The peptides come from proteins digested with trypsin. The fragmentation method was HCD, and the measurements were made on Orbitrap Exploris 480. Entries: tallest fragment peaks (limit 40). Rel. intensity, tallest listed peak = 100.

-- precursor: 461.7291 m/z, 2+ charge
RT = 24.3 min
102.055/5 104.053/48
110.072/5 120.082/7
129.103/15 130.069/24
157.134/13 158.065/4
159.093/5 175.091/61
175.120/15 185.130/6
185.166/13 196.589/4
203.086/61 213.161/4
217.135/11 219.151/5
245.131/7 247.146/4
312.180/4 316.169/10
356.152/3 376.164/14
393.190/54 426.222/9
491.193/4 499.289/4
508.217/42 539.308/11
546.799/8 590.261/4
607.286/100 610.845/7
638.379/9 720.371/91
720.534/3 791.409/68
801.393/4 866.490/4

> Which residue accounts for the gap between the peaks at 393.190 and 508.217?
The spacing of 115.027 matches aspartate (D), whose residue mass is 115.027.

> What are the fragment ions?
* 175.120 = y1 +R
* 393.190 = y2 +W[Dioxidation]
* 508.217 = y3 +D
* 607.286 = y4 +V
* 720.371 = y5 +I
* 791.409 = y6 +A
* 203.086 = b2 +MA
* 316.169 = b3 +I
* 376.164 = y2-NH3
* 491.193 = y3-NH3
* 590.261 = y4-NH3
* 175.091 = a2
* 157.134 = int. AI-CO
* 185.130 = int. AI
* 185.166 = int. IV-CO
* 213.161 = int. IV
* 104.053 = Imm-M
* 159.093 = Imm-W

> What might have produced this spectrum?
MAIVDW[Dioxidation]R (good)

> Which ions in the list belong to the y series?
y1, y2, y3, y4, y5 and y6.